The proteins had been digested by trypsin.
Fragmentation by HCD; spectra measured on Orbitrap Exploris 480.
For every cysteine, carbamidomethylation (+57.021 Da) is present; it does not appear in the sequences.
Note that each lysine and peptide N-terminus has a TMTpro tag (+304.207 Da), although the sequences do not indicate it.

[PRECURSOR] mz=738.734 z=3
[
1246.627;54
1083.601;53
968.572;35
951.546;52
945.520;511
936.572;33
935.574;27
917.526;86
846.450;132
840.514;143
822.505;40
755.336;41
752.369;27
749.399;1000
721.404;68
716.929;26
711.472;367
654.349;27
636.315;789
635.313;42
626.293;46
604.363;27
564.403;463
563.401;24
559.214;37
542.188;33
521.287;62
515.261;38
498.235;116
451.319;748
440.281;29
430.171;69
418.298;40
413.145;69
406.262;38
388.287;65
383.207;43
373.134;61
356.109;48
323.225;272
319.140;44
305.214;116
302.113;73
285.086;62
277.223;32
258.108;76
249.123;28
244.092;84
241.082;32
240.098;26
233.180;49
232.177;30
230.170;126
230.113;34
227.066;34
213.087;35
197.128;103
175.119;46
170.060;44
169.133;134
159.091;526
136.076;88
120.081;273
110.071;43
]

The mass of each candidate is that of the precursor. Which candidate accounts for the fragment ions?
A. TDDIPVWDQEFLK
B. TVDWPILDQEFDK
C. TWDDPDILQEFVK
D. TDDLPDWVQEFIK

The answer is A. Matched b and y fragment ions: 13 for A, 2 for B, 2 for C and 11 for D.

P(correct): 99%
Fragment annotation:
120.081	imm(F)
159.091	imm(W)
169.133	PV-28 internal
197.128	PV internal
230.113	QE-28 internal
240.098	QE-18 internal
244.092	DQ internal
258.108	QE internal
302.113	WD internal
305.214	intact tag
373.134	DQE internal
383.207	PVW internal
406.262	b1
430.171	WDQ internal
451.319	y1
498.235	PVWD internal
521.287	b2
559.214	WDQE internal
564.403	y2
626.293	PVWDQ internal
636.315	b3
711.472	y3
721.404	a4
749.399	b4
755.336	PVWDQE internal
822.505	y4-18
840.514	y4
846.450	b5
917.526	a6
945.520	b6
951.546	y5-17
968.572	y5
1083.601	y6
1246.627	b8